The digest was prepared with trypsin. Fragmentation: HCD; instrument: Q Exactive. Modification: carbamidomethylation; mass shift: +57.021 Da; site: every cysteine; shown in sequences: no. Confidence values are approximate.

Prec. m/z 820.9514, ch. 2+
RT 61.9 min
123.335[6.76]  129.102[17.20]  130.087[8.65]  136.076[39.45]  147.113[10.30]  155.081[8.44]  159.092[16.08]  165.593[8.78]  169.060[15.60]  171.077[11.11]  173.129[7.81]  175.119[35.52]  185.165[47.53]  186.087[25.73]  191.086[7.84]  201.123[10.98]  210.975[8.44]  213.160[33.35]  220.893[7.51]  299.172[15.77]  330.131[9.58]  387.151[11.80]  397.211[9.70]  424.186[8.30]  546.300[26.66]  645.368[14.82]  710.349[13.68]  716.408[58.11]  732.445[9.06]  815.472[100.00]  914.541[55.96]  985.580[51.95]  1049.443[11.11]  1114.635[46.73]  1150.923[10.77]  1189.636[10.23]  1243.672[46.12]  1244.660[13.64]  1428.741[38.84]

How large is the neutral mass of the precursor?
A neutral mass of 1639.888 Da follows from (m/z − 1.00728) × 2.

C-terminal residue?
R = arginine.

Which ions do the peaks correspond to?
mz,ion
815.47,y8
716.41,y7
914.54,y9
985.58,y10
185.17,a2
1243.67,y12
1428.74,y14
175.12,y1
213.16,b2
546.30,y5
186.09,internal GQ
299.17,internal IGQ
645.37,y6
387.15,internal QEE
330.13,internal EEA

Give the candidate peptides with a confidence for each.
VIGQEEAVVAVSNAVR, probability 0.99

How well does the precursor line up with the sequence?
Theoretical m/z = 820.9519, thus error = -0.7 ppm.